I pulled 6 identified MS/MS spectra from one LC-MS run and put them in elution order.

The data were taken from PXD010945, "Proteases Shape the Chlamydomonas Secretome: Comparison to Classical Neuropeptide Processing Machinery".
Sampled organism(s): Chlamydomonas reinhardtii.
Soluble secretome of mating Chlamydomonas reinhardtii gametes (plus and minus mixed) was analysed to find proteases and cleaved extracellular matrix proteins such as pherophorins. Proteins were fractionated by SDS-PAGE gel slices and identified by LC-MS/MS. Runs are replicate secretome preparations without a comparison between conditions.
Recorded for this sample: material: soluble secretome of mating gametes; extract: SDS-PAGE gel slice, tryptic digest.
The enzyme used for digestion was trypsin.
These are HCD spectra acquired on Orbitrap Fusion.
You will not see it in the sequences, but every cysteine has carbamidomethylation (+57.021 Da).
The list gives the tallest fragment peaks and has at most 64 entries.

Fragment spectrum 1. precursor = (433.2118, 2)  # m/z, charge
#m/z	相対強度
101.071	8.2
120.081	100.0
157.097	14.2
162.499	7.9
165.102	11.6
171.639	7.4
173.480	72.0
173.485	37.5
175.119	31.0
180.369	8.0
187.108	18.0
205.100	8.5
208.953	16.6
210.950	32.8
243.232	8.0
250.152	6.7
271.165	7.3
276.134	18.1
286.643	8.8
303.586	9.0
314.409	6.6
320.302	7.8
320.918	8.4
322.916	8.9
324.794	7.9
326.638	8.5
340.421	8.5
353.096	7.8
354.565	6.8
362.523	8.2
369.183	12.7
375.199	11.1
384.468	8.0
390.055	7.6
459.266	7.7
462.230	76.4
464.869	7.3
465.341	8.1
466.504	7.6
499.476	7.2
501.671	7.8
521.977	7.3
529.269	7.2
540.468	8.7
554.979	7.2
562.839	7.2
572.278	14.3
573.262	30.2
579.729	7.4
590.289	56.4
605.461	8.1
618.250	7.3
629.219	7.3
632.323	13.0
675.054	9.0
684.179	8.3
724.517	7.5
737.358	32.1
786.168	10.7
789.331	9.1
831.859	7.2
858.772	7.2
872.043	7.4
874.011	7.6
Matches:
#1 GAFQSAER - firm
Modifications: none; Precursor error: +0.1 ppm; Bond coverage: 5 of 7; Protein match: Uncharacterized protein (CHLRE_16g657350v5, A8J8I4); Location: 356-363
Fragment annotation: 175.119 = y1+; 375.199 = y3+; 462.230 = y4+; 590.289 = y5+; 737.358 = y6+; 369.183 = y6++; 276.134 = b3+; 572.278 = y5-H2O+; 573.262 = y5-NH3+; 286.643 = y5-H2O++; 101.071 = a2+; 120.081 = Imm-F

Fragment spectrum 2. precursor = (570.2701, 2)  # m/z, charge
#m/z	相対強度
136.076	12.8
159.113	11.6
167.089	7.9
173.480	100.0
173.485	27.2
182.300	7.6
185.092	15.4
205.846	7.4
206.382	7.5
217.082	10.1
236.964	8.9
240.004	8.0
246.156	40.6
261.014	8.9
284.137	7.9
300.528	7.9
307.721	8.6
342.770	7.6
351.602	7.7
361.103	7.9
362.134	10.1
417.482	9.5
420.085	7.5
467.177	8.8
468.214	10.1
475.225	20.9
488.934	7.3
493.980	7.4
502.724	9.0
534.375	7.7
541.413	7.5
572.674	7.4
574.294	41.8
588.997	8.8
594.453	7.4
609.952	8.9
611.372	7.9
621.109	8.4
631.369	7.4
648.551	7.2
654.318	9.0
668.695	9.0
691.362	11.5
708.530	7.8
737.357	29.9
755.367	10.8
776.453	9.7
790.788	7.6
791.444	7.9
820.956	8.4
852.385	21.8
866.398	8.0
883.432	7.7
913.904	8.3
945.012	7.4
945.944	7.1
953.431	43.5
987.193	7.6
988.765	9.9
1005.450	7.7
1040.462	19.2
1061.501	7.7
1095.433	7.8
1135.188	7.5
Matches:
#1 VSTDYVNDAR - firm
Modifications: none; Precursor error: +0.2 ppm; Bond coverage: 7 of 9; Protein match: glyceraldehyde-3-phosphate dehydrogenase (NADP(+)) (phosphorylating) (CHLRE_07g354200v5, A8JFT3); Location: 294-303
Fragment annotation: 246.156 = y2+; 475.225 = y4+; 574.294 = y5+; 737.357 = y6+; 852.385 = y7+; 953.431 = y8+; 1040.462 = y9+; 468.214 = y8-H2O++; 159.113 = a2+; 467.177 = int(STDY); 136.076 = Imm-Y

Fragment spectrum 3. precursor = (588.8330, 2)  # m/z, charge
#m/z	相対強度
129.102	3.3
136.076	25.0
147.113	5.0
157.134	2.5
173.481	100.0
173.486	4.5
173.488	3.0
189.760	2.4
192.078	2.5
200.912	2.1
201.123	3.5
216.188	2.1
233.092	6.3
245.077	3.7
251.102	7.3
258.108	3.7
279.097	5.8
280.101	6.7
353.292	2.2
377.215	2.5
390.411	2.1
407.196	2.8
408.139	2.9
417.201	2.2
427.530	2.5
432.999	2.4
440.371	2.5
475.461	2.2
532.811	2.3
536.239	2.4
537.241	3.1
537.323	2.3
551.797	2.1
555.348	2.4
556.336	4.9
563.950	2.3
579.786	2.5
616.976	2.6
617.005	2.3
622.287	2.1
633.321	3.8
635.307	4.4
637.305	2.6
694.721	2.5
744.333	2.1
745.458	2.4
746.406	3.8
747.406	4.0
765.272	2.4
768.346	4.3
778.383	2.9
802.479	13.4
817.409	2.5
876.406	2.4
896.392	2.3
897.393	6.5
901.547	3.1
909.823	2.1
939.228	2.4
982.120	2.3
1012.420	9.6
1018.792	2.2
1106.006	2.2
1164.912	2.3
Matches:
#1 SSTVGGVVITTR - good
Modifications: none; Precursor error: +0.4 ppm; Bond coverage: 4 of 11; Protein match: Uncharacterized protein (CHLRE_03g204500v5, A0A2K3DZ68); Location: 801-812
Fragment annotation: 377.215 = y3+; 745.458 = y7+; 802.479 = y8+; 901.547 = y9+; 258.108 = b3-H2O+
Another precursor seems to contribute: YDEMVEEMK, 2+, precursor 587.24. Ions: 147.113 = y1+; 279.097 = b2+; 407.196 = y3+; 408.139 = b3+; 536.239 = y4+; 635.307 = y5+

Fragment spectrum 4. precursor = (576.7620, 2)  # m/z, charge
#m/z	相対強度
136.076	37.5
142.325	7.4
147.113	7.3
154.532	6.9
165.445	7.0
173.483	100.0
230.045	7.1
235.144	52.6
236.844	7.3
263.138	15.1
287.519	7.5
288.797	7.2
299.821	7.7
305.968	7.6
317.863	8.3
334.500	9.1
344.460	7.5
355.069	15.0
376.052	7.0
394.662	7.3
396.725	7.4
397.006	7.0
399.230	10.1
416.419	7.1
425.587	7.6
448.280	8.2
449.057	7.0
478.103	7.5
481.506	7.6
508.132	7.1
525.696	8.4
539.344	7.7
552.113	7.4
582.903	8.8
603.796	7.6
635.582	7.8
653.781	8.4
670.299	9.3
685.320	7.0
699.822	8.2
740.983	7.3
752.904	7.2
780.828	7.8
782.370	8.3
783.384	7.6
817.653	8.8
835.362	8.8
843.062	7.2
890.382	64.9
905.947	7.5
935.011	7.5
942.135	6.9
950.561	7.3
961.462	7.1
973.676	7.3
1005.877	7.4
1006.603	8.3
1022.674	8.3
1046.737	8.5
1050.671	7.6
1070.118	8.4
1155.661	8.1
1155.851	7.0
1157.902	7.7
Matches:
#1 YVGYSTCFR - good
Modifications: only the fixed ones; Precursor error: +2.1 ppm; Bond coverage: 2 of 8; Protein match: serine--tRNA ligase (CHLRE_03g189400v5, A8IRT6); Location: 264-272
Fragment annotation: 670.299 = y5+; 890.382 = y7+; 263.138 = b2+; 235.144 = a2+; 136.076 = Imm-Y

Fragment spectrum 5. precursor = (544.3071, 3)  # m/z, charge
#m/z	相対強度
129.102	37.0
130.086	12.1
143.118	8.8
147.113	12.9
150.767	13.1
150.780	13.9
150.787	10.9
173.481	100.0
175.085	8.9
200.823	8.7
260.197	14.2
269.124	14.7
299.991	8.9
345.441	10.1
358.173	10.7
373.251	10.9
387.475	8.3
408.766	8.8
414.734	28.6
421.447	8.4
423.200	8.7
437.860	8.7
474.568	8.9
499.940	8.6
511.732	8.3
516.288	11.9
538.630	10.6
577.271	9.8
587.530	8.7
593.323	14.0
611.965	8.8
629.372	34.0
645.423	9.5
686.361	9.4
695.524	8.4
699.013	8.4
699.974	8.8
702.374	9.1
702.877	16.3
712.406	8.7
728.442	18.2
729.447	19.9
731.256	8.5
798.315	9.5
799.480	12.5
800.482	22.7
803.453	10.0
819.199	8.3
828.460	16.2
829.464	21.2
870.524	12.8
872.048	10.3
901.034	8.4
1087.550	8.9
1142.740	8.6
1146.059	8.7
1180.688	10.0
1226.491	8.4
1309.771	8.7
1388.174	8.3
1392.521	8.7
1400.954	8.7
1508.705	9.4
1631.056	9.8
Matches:
#1 KVHTVTHPGDLWLK - good
Modifications: none; Precursor error: +0.2 ppm; Bond coverage: 5 of 13
Fragment annotation: 147.113 = y1+; 260.197 = y2+; 828.460 = y7+; 414.734 = y7++; 702.374 = y12++; 803.453 = b7+; 593.323 = b11++; 686.361 = b12++; 129.102 = y1-H2O+; 130.086 = y1-NH3+; 538.630 = parent-NH3+++
Another precursor seems to contribute: GASAAVLNAVGR, 2+, precursor 543.31. Ions: 358.173 = b5+; 516.288 = y5+; 629.372 = y6+; 728.442 = y7+; 799.480 = y8+

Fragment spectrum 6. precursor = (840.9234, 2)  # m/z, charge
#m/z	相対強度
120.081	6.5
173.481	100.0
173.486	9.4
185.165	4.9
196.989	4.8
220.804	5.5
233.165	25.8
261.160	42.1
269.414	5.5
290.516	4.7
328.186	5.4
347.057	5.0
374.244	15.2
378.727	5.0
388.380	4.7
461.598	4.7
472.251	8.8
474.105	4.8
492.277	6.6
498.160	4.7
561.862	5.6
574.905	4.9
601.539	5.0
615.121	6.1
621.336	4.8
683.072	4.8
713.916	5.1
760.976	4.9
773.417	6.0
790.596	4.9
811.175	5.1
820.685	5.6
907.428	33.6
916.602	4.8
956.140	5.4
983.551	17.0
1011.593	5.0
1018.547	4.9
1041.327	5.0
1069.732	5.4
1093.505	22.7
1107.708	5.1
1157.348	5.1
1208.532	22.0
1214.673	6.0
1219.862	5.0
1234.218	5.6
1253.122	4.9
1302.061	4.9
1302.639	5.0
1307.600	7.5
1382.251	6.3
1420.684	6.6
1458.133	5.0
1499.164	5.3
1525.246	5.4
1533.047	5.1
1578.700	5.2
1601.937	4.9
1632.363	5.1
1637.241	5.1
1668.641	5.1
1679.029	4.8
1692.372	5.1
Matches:
#1 LFLVDWGYNTPAER - good
Modifications: none; Precursor error: +0.9 ppm; Bond coverage: 6 of 13; Protein match: Haloacid dehalogenase (CHLRE_06g278117v5, A0A2K3DNW2); Location: 236-249
Fragment annotation: 472.251 = y4+; 907.428 = y8+; 1093.505 = y9+; 1208.532 = y10+; 1307.600 = y11+; 1420.684 = y12+; 261.160 = b2+; 374.244 = b3+; 233.165 = a2+; 328.186 = int(LVD); 120.081 = Imm-F